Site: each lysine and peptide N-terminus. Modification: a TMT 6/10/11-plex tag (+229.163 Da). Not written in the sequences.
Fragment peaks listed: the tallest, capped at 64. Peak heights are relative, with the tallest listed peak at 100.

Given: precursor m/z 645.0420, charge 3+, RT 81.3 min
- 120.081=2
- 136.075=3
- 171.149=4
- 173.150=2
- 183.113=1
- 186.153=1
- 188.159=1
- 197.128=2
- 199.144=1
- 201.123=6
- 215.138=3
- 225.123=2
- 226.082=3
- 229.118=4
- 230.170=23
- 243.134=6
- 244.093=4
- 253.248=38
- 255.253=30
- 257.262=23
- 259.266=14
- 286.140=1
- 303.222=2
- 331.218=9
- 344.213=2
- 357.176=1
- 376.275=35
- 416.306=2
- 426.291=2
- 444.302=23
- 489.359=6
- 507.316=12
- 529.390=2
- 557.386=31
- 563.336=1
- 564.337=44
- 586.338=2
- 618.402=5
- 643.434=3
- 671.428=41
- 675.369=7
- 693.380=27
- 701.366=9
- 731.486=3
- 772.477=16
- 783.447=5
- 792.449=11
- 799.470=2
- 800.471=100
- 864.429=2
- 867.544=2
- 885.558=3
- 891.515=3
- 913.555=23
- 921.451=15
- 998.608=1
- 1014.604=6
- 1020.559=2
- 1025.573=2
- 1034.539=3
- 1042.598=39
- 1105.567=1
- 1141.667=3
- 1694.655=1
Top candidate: TLLNELEVVEGMK (0.99)
Mods: only the fixed ones
Elemental formula: C80[13C]8H151N17[15N]2O26S
Monoisotopic mass: 1932.1007 Da
Precursor error: +1.8 ppm
Matched intensity: 75%
Cleavages seen: 12 of 12
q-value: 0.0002
Observed mass: 1932.104 Da
Order not shown by the fragments: none
Identified fragments:
376.275,y1
507.316,y2
564.337,y3
693.380,y4
792.449,y5
891.515,y6
1020.559,y7
331.218,b1
444.302,b2
557.386,b3
671.428,b4
800.471,b5
913.555,b6
1042.598,b7
1141.667,b8
675.369,y4-H2O
426.291,b2-H2O
783.447,b5-NH3
1025.573,b7-NH3
303.222,a1
416.306,a2
529.390,a3
643.434,a4
772.477,a5
885.558,a6
1014.604,a7
171.149,int(VV-CO)
199.144,int(VV)
201.123,int(EV-CO)
215.138,int(EL-CO)
225.123,int(EL-H2O)
226.082,int(NE-H2O)
229.118,int(EV)
243.134,int(EL)
244.093,int(NE)
286.140,int(VEG)
357.176,int(LNE)
230.170,cleaved tag

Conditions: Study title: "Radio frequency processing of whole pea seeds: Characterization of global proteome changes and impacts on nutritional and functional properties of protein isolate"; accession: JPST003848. Source organism: Lathyrus oleraceus subsp. oleraceus. Sample conditions: material: seed protein isolate. Proteolytic enzyme: trypsin. The spectra were recorded on Q Exactive.